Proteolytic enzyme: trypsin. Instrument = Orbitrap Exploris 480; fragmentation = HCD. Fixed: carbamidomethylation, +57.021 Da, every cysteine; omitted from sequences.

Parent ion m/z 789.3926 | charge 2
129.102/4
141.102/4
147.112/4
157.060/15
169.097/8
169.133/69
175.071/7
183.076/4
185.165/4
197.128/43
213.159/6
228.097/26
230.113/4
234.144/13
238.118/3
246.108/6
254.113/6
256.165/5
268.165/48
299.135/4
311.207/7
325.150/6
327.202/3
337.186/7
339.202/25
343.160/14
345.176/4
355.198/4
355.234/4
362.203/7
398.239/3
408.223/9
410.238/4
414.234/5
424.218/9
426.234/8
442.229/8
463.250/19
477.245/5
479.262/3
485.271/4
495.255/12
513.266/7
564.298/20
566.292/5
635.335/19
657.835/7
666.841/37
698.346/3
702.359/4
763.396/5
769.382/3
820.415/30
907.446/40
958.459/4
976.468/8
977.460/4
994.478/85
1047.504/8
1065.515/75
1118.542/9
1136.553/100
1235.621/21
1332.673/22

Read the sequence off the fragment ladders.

From precursor m/z 789.3926 and charge 2+, the neutral mass comes to 1576.771 Da.

Here is the y series, read from the C-terminus and starting from water plus a proton (19.018):
y1 147.112: +128.094 = K
y2 234.144: +87.032 = S
y3 362.203: +128.059 = Q
y4 463.250: +101.047 = T
y5 564.298: +101.048 = T
y6 635.335: +71.037 = A
y7 763.396: +128.061 = Q
y8 820.415: +57.019 = G
y9 907.446: +87.031 = S
y10 994.478: +87.032 = S
y11 1065.515: +71.037 = A
y12 1136.553: +71.038 = A
y13 1235.621: +99.068 = V
y14 1332.673: +97.052 = P
Between the last y ion and the whole peptide (MH+): 245.10 = a gap of unknown composition

b series from the N-terminal end, starting value H+ (1.007):
b2 175.071: +174.064 = a mass that would fit S + S
b3 246.108: +71.037 = A
b4 343.160: +97.052 = P
b5 442.229: +99.069 = V
b6 513.266: +71.037 = A

These steps get as far as (174.064 Da)APVAASSGQATTQSK, leaving the gaps open.

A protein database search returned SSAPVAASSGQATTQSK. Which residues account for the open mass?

- SS: calculated 174.064, observed 174.064
Total: 1576.769 Da calculated, 1576.771 Da from the precursor.

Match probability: 99%
Matched peaks: y12 = 1136.553; y10 = 994.478; y11 = 1065.515; PV-CO internal = 169.133; APV internal = 268.165; PV internal = 197.128; y9 = 907.446; y14²⁺ = 666.841; y8 = 820.415; b3-H2O = 228.097; APVA internal = 339.202; y14 = 1332.673; y13 = 1235.621; y5 = 564.298; y4 = 463.250; y6 = 635.335; b2-H2O = 157.060; b4 = 343.160; y2 = 234.144; b6-H2O = 495.255; b5-H2O = 424.218; y12-H2O = 1118.542; b5 = 442.229; y11-H2O = 1047.504; y10-H2O = 976.468; PVAAS internal = 426.234; AP internal = 169.097; y3 = 362.203; y14-H2O²⁺ = 657.835; b2 = 175.071; b6 = 513.266; b3 = 246.108; b4-H2O = 325.150; a5 = 414.234; y7 = 763.396; b7-H2O = 566.292; y3-NH3 = 345.176; y10-NH3 = 977.460; SAPV internal = 355.198; y1 = 147.112; y15²⁺ = 702.359; y1-H2O = 129.102; a6 = 485.271; AP-CO internal = 141.102; TQ internal = 230.113